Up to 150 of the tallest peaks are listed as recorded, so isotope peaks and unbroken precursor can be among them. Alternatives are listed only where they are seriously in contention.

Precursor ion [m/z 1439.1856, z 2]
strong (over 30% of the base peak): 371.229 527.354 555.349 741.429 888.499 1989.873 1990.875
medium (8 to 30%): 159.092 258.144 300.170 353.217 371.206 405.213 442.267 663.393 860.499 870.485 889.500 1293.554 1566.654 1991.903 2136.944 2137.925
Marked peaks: 888.50 b7; 1989.87 y17; 1990.88 y17 iso1; 555.35 b5; 741.43 b6; 371.23 b3; 527.35 a5; 2136.94 y18; 442.27 b4; 258.14 b2; 860.50 a7; 159.09 immonium W; 353.22 b3-H2O; 300.17 internal LW; 371.21 internal ALW; 870.49 b7-H2O; 889.50 b7 iso1
Top candidate: KEIALWFPEGAANWQSSQHSWIYE
Reliability: probable
Modifications: none
Chemical formula: C135H185N33O38
Matched intensity: 85%
Backbone bonds with an ion: 6 of 23
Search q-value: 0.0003
Protein match: Nucleoside diphosphate kinase (KK1_036107, A0A151RIQ5)
Protein's organism: Cajanus cajan
Measured neutral mass: 2876.357 Da
Order not shown by the fragments: K1-E2, P8-E24

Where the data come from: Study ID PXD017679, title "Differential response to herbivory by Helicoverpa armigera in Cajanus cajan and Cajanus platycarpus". This sample is of Cajanus cajan origin. The sample: material: leaf. Digestion of the proteins employed trypsin. Instrument: Q Exactive HF.